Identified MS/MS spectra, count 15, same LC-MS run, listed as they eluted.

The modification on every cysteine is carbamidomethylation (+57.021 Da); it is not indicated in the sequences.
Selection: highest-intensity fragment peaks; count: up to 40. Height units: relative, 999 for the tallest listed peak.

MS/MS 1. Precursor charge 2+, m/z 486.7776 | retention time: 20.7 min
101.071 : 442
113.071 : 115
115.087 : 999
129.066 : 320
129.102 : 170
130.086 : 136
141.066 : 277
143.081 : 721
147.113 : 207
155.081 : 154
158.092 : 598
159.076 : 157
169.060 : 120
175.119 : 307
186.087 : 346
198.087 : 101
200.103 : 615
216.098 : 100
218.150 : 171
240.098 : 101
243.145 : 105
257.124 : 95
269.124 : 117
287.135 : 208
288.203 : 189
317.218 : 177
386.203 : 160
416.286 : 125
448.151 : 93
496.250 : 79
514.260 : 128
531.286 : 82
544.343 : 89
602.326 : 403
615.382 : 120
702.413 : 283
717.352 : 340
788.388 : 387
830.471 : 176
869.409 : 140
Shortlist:
* AAGASAQVVAK (confidence 99%)
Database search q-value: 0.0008 | Observed mass: 971.541 Da
Explained peaks:
101.071 : 442 Q immonium
113.071 : 115 unassigned
115.087 : 999 a2
129.066 : 320 unassigned
129.102 : 170 y1-H2O
130.086 : 136 y1-NH3
141.066 : 277 unassigned
143.081 : 721 b2
147.113 : 207 y1
155.081 : 154 unassigned
158.092 : 598 unassigned
159.076 : 157 unassigned
169.060 : 120 unassigned
175.119 : 307 unassigned
186.087 : 346 unassigned
198.087 : 101 GAS-H2O internal
200.103 : 615 b3
216.098 : 100 GAS internal
218.150 : 171 y2
240.098 : 101 unassigned
243.145 : 105 unassigned
257.124 : 95 unassigned
269.124 : 117 SAQ-H2O internal
287.135 : 208 SAQ internal
288.203 : 189 unassigned
317.218 : 177 y3
386.203 : 160 SAQV internal
416.286 : 125 y4
448.151 : 93 unassigned
496.250 : 79 unassigned
514.260 : 128 unassigned
531.286 : 82 unassigned
544.343 : 89 y5
602.326 : 403 unassigned
615.382 : 120 y6
702.413 : 283 y7
717.352 : 340 unassigned
788.388 : 387 unassigned
830.471 : 176 y9
869.409 : 140 unassigned

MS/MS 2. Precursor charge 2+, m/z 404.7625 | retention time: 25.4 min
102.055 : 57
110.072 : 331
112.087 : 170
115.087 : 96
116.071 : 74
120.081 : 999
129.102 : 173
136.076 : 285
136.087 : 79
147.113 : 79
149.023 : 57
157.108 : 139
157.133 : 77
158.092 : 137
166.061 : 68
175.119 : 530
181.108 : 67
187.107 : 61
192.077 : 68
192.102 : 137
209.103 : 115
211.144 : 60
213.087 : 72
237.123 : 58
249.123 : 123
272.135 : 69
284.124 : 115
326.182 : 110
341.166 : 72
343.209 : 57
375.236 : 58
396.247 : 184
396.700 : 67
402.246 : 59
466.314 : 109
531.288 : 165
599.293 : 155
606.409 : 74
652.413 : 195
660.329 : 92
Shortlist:
* RPLVPAR (confidence 98%)
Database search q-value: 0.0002 | Observed mass: 807.510 Da
Explained peaks:
102.055 : 57 unassigned
110.072 : 331 unassigned
112.087 : 170 R-NH3 immonium
115.087 : 96 unassigned
116.071 : 74 unassigned
120.081 : 999 unassigned
129.102 : 173 unassigned
136.076 : 285 unassigned
136.087 : 79 unassigned
147.113 : 79 unassigned
149.023 : 57 unassigned
157.108 : 139 y1-H2O
157.133 : 77 unassigned
158.092 : 137 y1-NH3
166.061 : 68 unassigned
175.119 : 530 y1
181.108 : 67 unassigned
187.107 : 61 unassigned
192.077 : 68 unassigned
192.102 : 137 unassigned
209.103 : 115 unassigned
211.144 : 60 unassigned
213.087 : 72 unassigned
237.123 : 58 unassigned
249.123 : 123 unassigned
272.135 : 69 unassigned
284.124 : 115 unassigned
326.182 : 110 y3-NH3
341.166 : 72 unassigned
343.209 : 57 y3
375.236 : 58 unassigned
396.247 : 184 prec-NH3(2+)
396.700 : 67 unassigned
402.246 : 59 unassigned
466.314 : 109 b4
531.288 : 165 unassigned
599.293 : 155 unassigned
606.409 : 74 unassigned
652.413 : 195 y6
660.329 : 92 unassigned

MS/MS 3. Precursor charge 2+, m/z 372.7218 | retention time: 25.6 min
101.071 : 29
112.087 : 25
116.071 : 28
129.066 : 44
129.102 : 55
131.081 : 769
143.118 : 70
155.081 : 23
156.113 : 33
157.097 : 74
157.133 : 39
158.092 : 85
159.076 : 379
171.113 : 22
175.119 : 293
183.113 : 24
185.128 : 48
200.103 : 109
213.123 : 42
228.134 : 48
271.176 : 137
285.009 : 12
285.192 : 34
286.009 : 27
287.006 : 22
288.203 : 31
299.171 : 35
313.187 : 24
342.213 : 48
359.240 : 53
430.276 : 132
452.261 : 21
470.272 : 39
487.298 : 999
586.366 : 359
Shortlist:
* SAVGAALR (confidence 99%)
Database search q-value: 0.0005 | Observed mass: 743.429 Da
Explained peaks:
101.071 : 29 GA-CO internal
112.087 : 25 R-NH3 immonium
116.071 : 28 unassigned
129.066 : 44 GA internal
129.102 : 55 VG-CO internal
131.081 : 769 a2
143.118 : 70 AV-CO internal
155.081 : 23 unassigned
156.113 : 33 unassigned
157.097 : 74 VG internal
157.133 : 39 AL-CO internal
158.092 : 85 y1-NH3
159.076 : 379 b2
171.113 : 22 AV internal
175.119 : 293 y1
183.113 : 24 unassigned
185.128 : 48 AL internal
200.103 : 109 GAA internal
213.123 : 42 unassigned
228.134 : 48 AVG internal
271.176 : 137 y2-NH3
285.009 : 12 unassigned
285.192 : 34 unassigned
286.009 : 27 unassigned
287.006 : 22 unassigned
288.203 : 31 y2
299.171 : 35 AVGA internal
313.187 : 24 GAAL internal
342.213 : 48 y3-NH3
359.240 : 53 y3
430.276 : 132 y4
452.261 : 21 unassigned
470.272 : 39 y5-NH3
487.298 : 999 y5
586.366 : 359 y6

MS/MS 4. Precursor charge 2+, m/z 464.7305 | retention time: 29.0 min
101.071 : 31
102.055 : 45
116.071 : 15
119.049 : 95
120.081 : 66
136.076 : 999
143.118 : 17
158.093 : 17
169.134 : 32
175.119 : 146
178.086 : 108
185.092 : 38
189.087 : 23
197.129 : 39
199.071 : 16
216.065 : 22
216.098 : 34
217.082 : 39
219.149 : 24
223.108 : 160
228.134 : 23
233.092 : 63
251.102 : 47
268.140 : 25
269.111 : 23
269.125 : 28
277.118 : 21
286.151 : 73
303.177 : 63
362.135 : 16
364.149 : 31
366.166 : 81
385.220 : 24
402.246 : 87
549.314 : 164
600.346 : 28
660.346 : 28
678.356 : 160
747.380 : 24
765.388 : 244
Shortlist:
* YSEFVQR (confidence 99%)
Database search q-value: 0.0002 | Source protein: ATP-dependent zinc metalloprotease FtsH (ftsH, Q31RJ0) | Organism: Synechococcus elongatus | Observed mass: 927.446 Da
Explained peaks:
101.071 : 31 Q immonium
102.055 : 45 E immonium
116.071 : 15 unassigned
119.049 : 95 unassigned
120.081 : 66 F immonium
136.076 : 999 Y immonium
143.118 : 17 unassigned
158.093 : 17 y1-NH3
169.134 : 32 unassigned
175.119 : 146 y1
178.086 : 108 unassigned
185.092 : 38 unassigned
189.087 : 23 SE-CO internal
197.129 : 39 unassigned
199.071 : 16 SE-H2O internal
216.065 : 22 unassigned
216.098 : 34 unassigned
217.082 : 39 SE internal
219.149 : 24 unassigned
223.108 : 160 a2
228.134 : 23 VQ internal
233.092 : 63 b2-H2O
251.102 : 47 b2
268.140 : 25 unassigned
269.111 : 23 unassigned
269.125 : 28 unassigned
277.118 : 21 EF internal
286.151 : 73 y2-NH3
303.177 : 63 y2
362.135 : 16 b3-H2O
364.149 : 31 SEF internal
366.166 : 81 unassigned
385.220 : 24 y3-NH3
402.246 : 87 y3
549.314 : 164 y4
600.346 : 28 unassigned
660.346 : 28 y5-H2O
678.356 : 160 y5
747.380 : 24 y6-H2O
765.388 : 244 y6

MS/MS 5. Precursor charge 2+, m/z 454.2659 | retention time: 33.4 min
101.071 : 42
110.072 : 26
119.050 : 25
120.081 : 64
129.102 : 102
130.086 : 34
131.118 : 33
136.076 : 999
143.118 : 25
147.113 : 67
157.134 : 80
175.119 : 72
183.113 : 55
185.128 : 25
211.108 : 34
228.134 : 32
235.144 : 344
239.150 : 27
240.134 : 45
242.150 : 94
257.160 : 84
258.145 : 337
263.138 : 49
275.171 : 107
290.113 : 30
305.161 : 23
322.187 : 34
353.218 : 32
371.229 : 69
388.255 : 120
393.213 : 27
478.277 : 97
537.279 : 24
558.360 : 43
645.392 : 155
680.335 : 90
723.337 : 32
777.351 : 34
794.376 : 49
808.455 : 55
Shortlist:
* VYSGILQK (confidence 99%)
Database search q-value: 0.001 | Source protein: Elongation factor G (fusA, Q31PV4) | Organism: Synechococcus elongatus | Observed mass: 906.517 Da
Explained peaks:
101.071 : 42 Q immonium
110.072 : 26 unassigned
119.050 : 25 unassigned
120.081 : 64 unassigned
129.102 : 102 y1-H2O
130.086 : 34 y1-NH3
131.118 : 33 unassigned
136.076 : 999 Y immonium
143.118 : 25 unassigned
147.113 : 67 y1
157.134 : 80 unassigned
175.119 : 72 unassigned
183.113 : 55 unassigned
185.128 : 25 unassigned
211.108 : 34 unassigned
228.134 : 32 unassigned
235.144 : 344 a2
239.150 : 27 unassigned
240.134 : 45 unassigned
242.150 : 94 LQ internal
257.160 : 84 y2-H2O
258.145 : 337 y2-NH3
263.138 : 49 b2
275.171 : 107 y2
290.113 : 30 unassigned
305.161 : 23 unassigned
322.187 : 34 unassigned
353.218 : 32 unassigned
371.229 : 69 y3-NH3
388.255 : 120 y3
393.213 : 27 unassigned
478.277 : 97 unassigned
537.279 : 24 unassigned
558.360 : 43 y5
645.392 : 155 y6
680.335 : 90 unassigned
723.337 : 32 unassigned
777.351 : 34 unassigned
794.376 : 49 unassigned
808.455 : 55 y7

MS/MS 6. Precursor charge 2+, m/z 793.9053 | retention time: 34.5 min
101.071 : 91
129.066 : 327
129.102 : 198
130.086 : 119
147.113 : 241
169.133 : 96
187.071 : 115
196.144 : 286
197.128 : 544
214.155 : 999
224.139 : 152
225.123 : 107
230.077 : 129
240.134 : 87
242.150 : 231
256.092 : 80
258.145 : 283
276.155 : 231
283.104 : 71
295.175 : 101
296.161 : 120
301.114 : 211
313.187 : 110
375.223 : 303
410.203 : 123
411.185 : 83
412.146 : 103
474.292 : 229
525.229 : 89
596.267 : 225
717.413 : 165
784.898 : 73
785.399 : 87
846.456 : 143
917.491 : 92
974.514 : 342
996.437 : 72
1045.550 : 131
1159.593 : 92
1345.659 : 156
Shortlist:
* QIADNAGAEGSVVVEK (confidence 99%)
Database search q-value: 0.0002 | Source protein: Chaperonin GroEL 2 (groEL2, Q5N3T6) | Organism: Synechococcus sp. | Observed mass: 1585.796 Da
Explained peaks:
101.071 : 91 a1
129.066 : 327 AG internal
129.102 : 198 y1-H2O
130.086 : 119 y1-NH3
147.113 : 241 y1
169.133 : 96 unassigned
187.071 : 115 AD internal
196.144 : 286 unassigned
197.128 : 544 unassigned
214.155 : 999 a2
224.139 : 152 b2-H2O
225.123 : 107 b2-NH3
230.077 : 129 DN internal
240.134 : 87 unassigned
242.150 : 231 b2
256.092 : 80 unassigned
258.145 : 283 y2-H2O
276.155 : 231 y2
283.104 : 71 unassigned
295.175 : 101 b3-H2O
296.161 : 120 b3-NH3
301.114 : 211 ADN internal
313.187 : 110 b3
375.223 : 303 y3
410.203 : 123 b4-H2O
411.185 : 83 b4-NH3
412.146 : 103 unassigned
474.292 : 229 y4
525.229 : 89 b5-NH3
596.267 : 225 b6-NH3
717.413 : 165 y7
784.898 : 73 prec-H2O(2+)
785.399 : 87 prec-H2O(2+) iso1
846.456 : 143 y8
917.491 : 92 y9
974.514 : 342 y10
996.437 : 72 b11-H2O
1045.550 : 131 y11
1159.593 : 92 y12
1345.659 : 156 y14

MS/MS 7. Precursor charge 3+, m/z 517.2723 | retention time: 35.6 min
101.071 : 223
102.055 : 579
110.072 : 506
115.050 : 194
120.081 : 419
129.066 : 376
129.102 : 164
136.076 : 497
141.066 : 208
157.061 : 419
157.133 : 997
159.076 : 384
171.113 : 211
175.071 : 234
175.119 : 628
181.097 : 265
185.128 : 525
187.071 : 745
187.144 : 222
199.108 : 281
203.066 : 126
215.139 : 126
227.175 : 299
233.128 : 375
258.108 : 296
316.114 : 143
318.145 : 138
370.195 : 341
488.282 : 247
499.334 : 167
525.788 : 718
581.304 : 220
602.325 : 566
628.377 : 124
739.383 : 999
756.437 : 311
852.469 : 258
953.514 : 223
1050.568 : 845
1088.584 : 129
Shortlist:
* IAGEEPTIHNAIER (confidence 99%)
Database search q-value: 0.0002 | Source protein: Band 7 protein (SEA0027, Q54704) | Organism: Synechococcus elongatus | Observed mass: 1548.795 Da
Explained peaks:
101.071 : 223 AG-CO internal
102.055 : 579 E immonium
110.072 : 506 H immonium
115.050 : 194 unassigned
120.081 : 419 unassigned
129.066 : 376 AG internal
129.102 : 164 unassigned
136.076 : 497 unassigned
141.066 : 208 unassigned
157.061 : 419 unassigned
157.133 : 997 a2
159.076 : 384 GE-CO internal
171.113 : 211 PT-CO internal
175.071 : 234 unassigned
175.119 : 628 y1
181.097 : 265 PT-H2O internal
185.128 : 525 b2
187.071 : 745 GE internal
187.144 : 222 TI-CO internal
199.108 : 281 PT internal
203.066 : 126 unassigned
215.139 : 126 TI internal
227.175 : 299 unassigned
233.128 : 375 unassigned
258.108 : 296 AGE internal
316.114 : 143 GEE internal
318.145 : 138 unassigned
370.195 : 341 y6(2+)
488.282 : 247 y4
499.334 : 167 unassigned
525.788 : 718 y9(2+)
581.304 : 220 y10-H2O(2+)
602.325 : 566 y5
628.377 : 124 unassigned
739.383 : 999 y6
756.437 : 311 unassigned
852.469 : 258 y7
953.514 : 223 y8
1050.568 : 845 y9
1088.584 : 129 unassigned

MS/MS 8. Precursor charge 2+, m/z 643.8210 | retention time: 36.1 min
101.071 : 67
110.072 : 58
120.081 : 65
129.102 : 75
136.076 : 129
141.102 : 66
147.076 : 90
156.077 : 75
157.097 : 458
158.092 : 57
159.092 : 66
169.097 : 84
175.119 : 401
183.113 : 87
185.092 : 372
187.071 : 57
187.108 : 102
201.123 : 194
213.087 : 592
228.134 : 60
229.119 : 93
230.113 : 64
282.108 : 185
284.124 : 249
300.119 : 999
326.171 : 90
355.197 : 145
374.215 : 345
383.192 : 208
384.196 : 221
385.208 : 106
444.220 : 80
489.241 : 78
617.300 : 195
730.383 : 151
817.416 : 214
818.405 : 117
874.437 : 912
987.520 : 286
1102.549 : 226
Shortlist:
* SPDLGSIQDAQR (confidence 99%)
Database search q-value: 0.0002 | Observed mass: 1285.627 Da
Explained peaks:
101.071 : 67 Q immonium
110.072 : 58 unassigned
120.081 : 65 unassigned
129.102 : 75 unassigned
136.076 : 129 unassigned
141.102 : 66 unassigned
147.076 : 90 unassigned
156.077 : 75 unassigned
157.097 : 458 a2
158.092 : 57 y1-NH3
159.092 : 66 unassigned
169.097 : 84 unassigned
175.119 : 401 y1
183.113 : 87 SI-H2O internal
185.092 : 372 b2
187.071 : 57 DA internal
187.108 : 102 unassigned
201.123 : 194 SI internal
213.087 : 592 PD internal
228.134 : 60 unassigned
229.119 : 93 DL internal
230.113 : 64 unassigned
282.108 : 185 b3-H2O
284.124 : 249 unassigned
300.119 : 999 b3
326.171 : 90 PDL internal
355.197 : 145 unassigned
374.215 : 345 y3
383.192 : 208 PDLG internal
384.196 : 221 unassigned
385.208 : 106 unassigned
444.220 : 80 unassigned
489.241 : 78 y4
617.300 : 195 y5
730.383 : 151 y6
817.416 : 214 y7
818.405 : 117 unassigned
874.437 : 912 y8
987.520 : 286 y9
1102.549 : 226 y10

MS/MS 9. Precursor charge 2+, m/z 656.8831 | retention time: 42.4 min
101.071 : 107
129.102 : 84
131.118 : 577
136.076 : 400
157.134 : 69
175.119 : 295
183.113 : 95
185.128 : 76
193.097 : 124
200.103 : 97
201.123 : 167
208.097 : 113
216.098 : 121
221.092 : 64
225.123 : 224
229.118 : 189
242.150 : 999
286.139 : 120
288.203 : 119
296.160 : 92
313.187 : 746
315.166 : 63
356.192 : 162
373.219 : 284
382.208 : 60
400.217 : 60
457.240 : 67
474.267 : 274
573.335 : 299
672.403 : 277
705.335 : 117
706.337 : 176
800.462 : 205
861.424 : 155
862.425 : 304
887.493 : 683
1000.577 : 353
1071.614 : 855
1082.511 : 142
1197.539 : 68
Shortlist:
* LQALSQVVTPTR (confidence 99%)
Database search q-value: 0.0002 | Source protein: DUF3352 domain-containing protein (Synpcc7942_0614, Q31QM3) | Organism: Synechococcus elongatus | Observed mass: 1311.752 Da
Explained peaks:
101.071 : 107 Q immonium
129.102 : 84 unassigned
131.118 : 577 unassigned
136.076 : 400 unassigned
157.134 : 69 AL-CO internal
175.119 : 295 y1
183.113 : 95 LS-H2O internal
185.128 : 76 AL internal
193.097 : 124 unassigned
200.103 : 97 QA internal
201.123 : 167 LS internal
208.097 : 113 unassigned
216.098 : 121 SQ internal
221.092 : 64 unassigned
225.123 : 224 b2-NH3
229.118 : 189 unassigned
242.150 : 999 b2
286.139 : 120 unassigned
288.203 : 119 unassigned
296.160 : 92 b3-NH3
313.187 : 746 b3
315.166 : 63 SQV internal
356.192 : 162 y3-NH3
373.219 : 284 y3
382.208 : 60 unassigned
400.217 : 60 QALS internal
457.240 : 67 y4-NH3
474.267 : 274 y4
573.335 : 299 y5
672.403 : 277 y6
705.335 : 117 unassigned
706.337 : 176 unassigned
800.462 : 205 y7
861.424 : 155 unassigned
862.425 : 304 unassigned
887.493 : 683 y8
1000.577 : 353 y9
1071.614 : 855 y10
1082.511 : 142 unassigned
1197.539 : 68 unassigned

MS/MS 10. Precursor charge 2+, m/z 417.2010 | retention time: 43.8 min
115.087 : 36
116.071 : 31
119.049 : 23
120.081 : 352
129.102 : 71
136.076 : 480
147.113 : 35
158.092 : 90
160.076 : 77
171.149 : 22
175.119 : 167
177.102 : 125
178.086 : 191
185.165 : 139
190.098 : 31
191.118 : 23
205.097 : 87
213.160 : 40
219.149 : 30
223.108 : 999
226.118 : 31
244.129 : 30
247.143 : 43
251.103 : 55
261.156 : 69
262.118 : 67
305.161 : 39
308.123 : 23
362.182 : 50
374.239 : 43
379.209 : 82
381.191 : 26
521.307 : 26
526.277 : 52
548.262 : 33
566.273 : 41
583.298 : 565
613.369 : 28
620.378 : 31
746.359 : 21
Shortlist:
* SYGFGFR (confidence 99%)
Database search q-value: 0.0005 | Source protein: Antitoxin SocA-like Panacea domain-containing protein (Synpcc7942_0762, Q31Q75) | Organism: Synechococcus elongatus | Observed mass: 832.387 Da
Explained peaks:
115.087 : 36 unassigned
116.071 : 31 unassigned
119.049 : 23 unassigned
120.081 : 352 F immonium
129.102 : 71 unassigned
136.076 : 480 Y immonium
147.113 : 35 unassigned
158.092 : 90 y1-NH3
160.076 : 77 unassigned
171.149 : 22 unassigned
175.119 : 167 y1
177.102 : 125 GF-CO internal
178.086 : 191 unassigned
185.165 : 139 unassigned
190.098 : 31 unassigned
191.118 : 23 unassigned
205.097 : 87 GF internal
213.160 : 40 unassigned
219.149 : 30 unassigned
223.108 : 999 a2
226.118 : 31 unassigned
244.129 : 30 unassigned
247.143 : 43 unassigned
251.103 : 55 b2
261.156 : 69 unassigned
262.118 : 67 GFG internal
305.161 : 39 y2-NH3
308.123 : 23 b3
362.182 : 50 y3-NH3
374.239 : 43 unassigned
379.209 : 82 y3
381.191 : 26 unassigned
521.307 : 26 unassigned
526.277 : 52 y4
548.262 : 33 unassigned
566.273 : 41 y5-NH3
583.298 : 565 y5
613.369 : 28 unassigned
620.378 : 31 unassigned
746.359 : 21 y6

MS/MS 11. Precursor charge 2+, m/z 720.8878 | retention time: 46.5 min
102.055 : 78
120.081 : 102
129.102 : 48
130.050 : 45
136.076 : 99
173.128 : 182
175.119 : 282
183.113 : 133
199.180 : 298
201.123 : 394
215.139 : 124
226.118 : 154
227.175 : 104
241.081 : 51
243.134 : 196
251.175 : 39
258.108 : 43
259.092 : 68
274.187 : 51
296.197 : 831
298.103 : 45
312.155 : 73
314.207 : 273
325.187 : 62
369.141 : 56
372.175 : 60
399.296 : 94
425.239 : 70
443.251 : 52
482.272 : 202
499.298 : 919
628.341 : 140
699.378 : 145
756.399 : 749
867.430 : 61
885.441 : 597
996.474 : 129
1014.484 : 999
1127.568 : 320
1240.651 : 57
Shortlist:
* LSLIEEGAEPQVR (confidence 99%)
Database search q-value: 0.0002 | Observed mass: 1439.761 Da
Explained peaks:
102.055 : 78 E immonium
120.081 : 102 unassigned
129.102 : 48 unassigned
130.050 : 45 unassigned
136.076 : 99 unassigned
173.128 : 182 a2
175.119 : 282 y1
183.113 : 133 b2-H2O
199.180 : 298 LI-CO internal
201.123 : 394 b2
215.139 : 124 IE-CO internal
226.118 : 154 PQ internal
227.175 : 104 LI internal
241.081 : 51 EE-H2O internal
243.134 : 196 IE internal
251.175 : 39 unassigned
258.108 : 43 EGA internal
259.092 : 68 EE internal
274.187 : 51 y2
296.197 : 831 b3-H2O
298.103 : 45 unassigned
312.155 : 73 unassigned
314.207 : 273 b3
325.187 : 62 PQV internal
369.141 : 56 unassigned
372.175 : 60 IEE internal
399.296 : 94 unassigned
425.239 : 70 unassigned
443.251 : 52 SLIE internal
482.272 : 202 y4-NH3
499.298 : 919 y4
628.341 : 140 y5
699.378 : 145 y6
756.399 : 749 y7
867.430 : 61 y8-H2O
885.441 : 597 y8
996.474 : 129 y9-H2O
1014.484 : 999 y9
1127.568 : 320 y10
1240.651 : 57 y11

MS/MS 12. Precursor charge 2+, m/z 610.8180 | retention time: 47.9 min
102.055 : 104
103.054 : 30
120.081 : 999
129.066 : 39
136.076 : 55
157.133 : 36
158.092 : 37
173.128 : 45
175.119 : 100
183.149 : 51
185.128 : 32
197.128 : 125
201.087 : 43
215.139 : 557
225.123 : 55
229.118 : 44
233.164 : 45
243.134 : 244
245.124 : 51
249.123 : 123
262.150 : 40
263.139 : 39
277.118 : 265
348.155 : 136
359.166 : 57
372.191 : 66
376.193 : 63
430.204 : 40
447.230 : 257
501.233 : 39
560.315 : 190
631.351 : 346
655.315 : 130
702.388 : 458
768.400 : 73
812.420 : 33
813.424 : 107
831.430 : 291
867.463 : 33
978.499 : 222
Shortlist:
* ELFEAAIANSR (confidence 99%)
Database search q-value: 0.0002 | Source protein: ATP-binding region, ATPase-like (SEM0037, Q79N42) | Organism: Synechococcus elongatus | Observed mass: 1219.621 Da
Explained peaks:
102.055 : 104 a1
103.054 : 30 unassigned
120.081 : 999 F immonium
129.066 : 39 unassigned
136.076 : 55 unassigned
157.133 : 36 AI-CO internal
158.092 : 37 y1-NH3
173.128 : 45 unassigned
175.119 : 100 y1
183.149 : 51 unassigned
185.128 : 32 AI internal
197.128 : 125 unassigned
201.087 : 43 EA internal
215.139 : 557 a2
225.123 : 55 b2-H2O
229.118 : 44 unassigned
233.164 : 45 unassigned
243.134 : 244 b2
245.124 : 51 y2-NH3
249.123 : 123 FE-CO internal
262.150 : 40 y2
263.139 : 39 unassigned
277.118 : 265 FE internal
348.155 : 136 FEA internal
359.166 : 57 y3-NH3
372.191 : 66 b3-H2O
376.193 : 63 y3
430.204 : 40 y4-NH3
447.230 : 257 y4
501.233 : 39 b4-H2O
560.315 : 190 y5
631.351 : 346 y6
655.315 : 130 unassigned
702.388 : 458 y7
768.400 : 73 unassigned
812.420 : 33 unassigned
813.424 : 107 y8-H2O
831.430 : 291 y8
867.463 : 33 unassigned
978.499 : 222 y9

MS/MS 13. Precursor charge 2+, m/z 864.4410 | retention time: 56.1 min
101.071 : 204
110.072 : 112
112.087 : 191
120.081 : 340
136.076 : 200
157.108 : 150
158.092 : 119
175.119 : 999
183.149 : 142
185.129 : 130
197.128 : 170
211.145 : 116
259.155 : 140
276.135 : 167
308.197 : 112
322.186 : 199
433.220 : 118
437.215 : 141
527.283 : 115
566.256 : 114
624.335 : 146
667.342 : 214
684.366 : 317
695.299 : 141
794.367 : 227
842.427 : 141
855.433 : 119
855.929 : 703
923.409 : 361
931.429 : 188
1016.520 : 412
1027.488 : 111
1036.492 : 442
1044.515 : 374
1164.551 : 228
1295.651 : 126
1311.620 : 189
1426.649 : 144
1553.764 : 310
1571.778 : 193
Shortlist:
* RFETFSYLPPLSDR (confidence 90%)
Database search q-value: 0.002 | Source protein: Ribulose bisphosphate carboxylase small subunit (cbbS, Q31NB2) | Organism: Synechococcus elongatus | Observed mass: 1726.867 Da
Explained peaks:
101.071 : 204 unassigned
110.072 : 112 unassigned
112.087 : 191 R-NH3 immonium
120.081 : 340 F immonium
136.076 : 200 Y immonium
157.108 : 150 y1-H2O
158.092 : 119 y1-NH3
175.119 : 999 y1
183.149 : 142 LP-CO internal
185.129 : 130 unassigned
197.128 : 170 unassigned
211.145 : 116 LP internal
259.155 : 140 unassigned
276.135 : 167 unassigned
308.197 : 112 LPP internal
322.186 : 199 unassigned
433.220 : 118 b3
437.215 : 141 unassigned
527.283 : 115 unassigned
566.256 : 114 unassigned
624.335 : 146 unassigned
667.342 : 214 y6-NH3
684.366 : 317 y6
695.299 : 141 unassigned
794.367 : 227 unassigned
842.427 : 141 unassigned
855.433 : 119 prec-H2O(2+)
855.929 : 703 prec-NH3(2+)
923.409 : 361 unassigned
931.429 : 188 b7
1016.520 : 412 a8
1027.488 : 111 b8-NH3
1036.492 : 442 unassigned
1044.515 : 374 b8
1164.551 : 228 unassigned
1295.651 : 126 y11
1311.620 : 189 unassigned
1426.649 : 144 unassigned
1553.764 : 310 b13
1571.778 : 193 y13

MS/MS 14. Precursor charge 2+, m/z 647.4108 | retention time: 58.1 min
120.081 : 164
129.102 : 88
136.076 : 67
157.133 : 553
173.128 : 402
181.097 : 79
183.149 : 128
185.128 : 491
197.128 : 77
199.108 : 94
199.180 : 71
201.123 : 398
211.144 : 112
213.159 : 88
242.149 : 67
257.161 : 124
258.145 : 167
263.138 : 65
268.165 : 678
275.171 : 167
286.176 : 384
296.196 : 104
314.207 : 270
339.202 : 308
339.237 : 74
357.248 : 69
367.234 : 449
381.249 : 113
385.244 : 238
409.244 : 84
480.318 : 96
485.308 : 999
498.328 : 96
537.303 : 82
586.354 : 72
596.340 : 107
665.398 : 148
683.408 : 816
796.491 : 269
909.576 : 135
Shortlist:
* AITVLIPTPLQK (confidence 99%)
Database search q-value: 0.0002 | Source protein: Uncharacterized protein (Synpcc7942_1781, Q31MA8) | Organism: Synechococcus elongatus | Observed mass: 1292.807 Da
Explained peaks:
120.081 : 164 unassigned
129.102 : 88 y1-H2O
136.076 : 67 unassigned
157.133 : 553 a2
173.128 : 402 TV-CO internal
181.097 : 79 PT-H2O internal
183.149 : 128 IP-CO internal
185.128 : 491 b2
197.128 : 77 unassigned
199.108 : 94 PT internal
199.180 : 71 unassigned
201.123 : 398 TV internal
211.144 : 112 IP internal
213.159 : 88 VL internal
242.149 : 67 LQ internal
257.161 : 124 y2-H2O
258.145 : 167 y2-NH3
263.138 : 65 unassigned
268.165 : 678 b3-H2O
275.171 : 167 y2
286.176 : 384 b3
296.196 : 104 ITV-H2O internal
314.207 : 270 ITV internal
339.202 : 308 PLQ internal
339.237 : 74 unassigned
357.248 : 69 a4
367.234 : 449 b4-H2O
381.249 : 113 unassigned
385.244 : 238 b4
409.244 : 84 IPTP internal
480.318 : 96 b5-H2O
485.308 : 999 y4
498.328 : 96 b5
537.303 : 82 PTPLQ internal
586.354 : 72 y5
596.340 : 107 unassigned
665.398 : 148 y6-H2O
683.408 : 816 y6
796.491 : 269 y7
909.576 : 135 y8

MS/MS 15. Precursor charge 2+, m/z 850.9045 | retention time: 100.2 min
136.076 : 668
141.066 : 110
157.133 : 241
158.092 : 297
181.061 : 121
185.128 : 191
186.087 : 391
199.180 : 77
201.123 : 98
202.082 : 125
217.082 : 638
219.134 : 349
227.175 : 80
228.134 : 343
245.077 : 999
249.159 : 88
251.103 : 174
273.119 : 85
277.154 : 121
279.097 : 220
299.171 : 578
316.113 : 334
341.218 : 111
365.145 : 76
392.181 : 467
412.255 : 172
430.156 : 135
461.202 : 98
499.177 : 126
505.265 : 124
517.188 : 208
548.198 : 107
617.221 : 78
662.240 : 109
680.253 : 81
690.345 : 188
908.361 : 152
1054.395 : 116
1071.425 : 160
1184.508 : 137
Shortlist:
* DEANSYIDYLINALS (confidence 99%)
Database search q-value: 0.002 | Observed mass: 1699.794 Da
Explained peaks:
136.076 : 668 Y immonium
141.066 : 110 unassigned
157.133 : 241 AL-CO internal
158.092 : 297 AN-CO internal
181.061 : 121 unassigned
185.128 : 191 AL internal
186.087 : 391 AN internal
199.180 : 77 LI-CO internal
201.123 : 98 y2-H2O
202.082 : 125 NS internal
217.082 : 638 a2
219.134 : 349 y2
227.175 : 80 LI internal
228.134 : 343 IN internal
245.077 : 999 b2
249.159 : 88 YI-CO internal
251.103 : 174 SY internal
273.119 : 85 ANS internal
277.154 : 121 YI internal
279.097 : 220 DY internal
299.171 : 578 INA internal
316.113 : 334 b3
341.218 : 111 LIN internal
365.145 : 76 NSY internal
392.181 : 467 YID internal
412.255 : 172 LINA internal
430.156 : 135 b4
461.202 : 98 unassigned
499.177 : 126 b5-H2O
505.265 : 124 IDYL internal
517.188 : 208 b5
548.198 : 107 unassigned
617.221 : 78 unassigned
662.240 : 109 b6-H2O
680.253 : 81 b6
690.345 : 188 unassigned
908.361 : 152 b8
1054.395 : 116 b9-NH3
1071.425 : 160 b9
1184.508 : 137 b10

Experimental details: Sample from Synechococcus elongatus PCC 7942 = FACHB-805. The study examines how thylakoid membranes and photosynthetic complexes are formed in the cyanobacterium Synechococcus elongatus PCC 7942. Thylakoid biogenesis was modulated by light: cultures were grown 14 days under growth light or high light, then the high-light culture was moved to low light for 5 days. Thylakoid membrane proteomes were compared across these stages by label-free quantification. Experimental condition: strain: PCC 7942; material: isolated thylakoid membranes; genotype: wild type; medium: BG11; treatment: growth light (40 µmol photons m-2 s-1); time: 14 days. The proteins were cleaved with trypsin. Analysis was carried out on Q Exactive.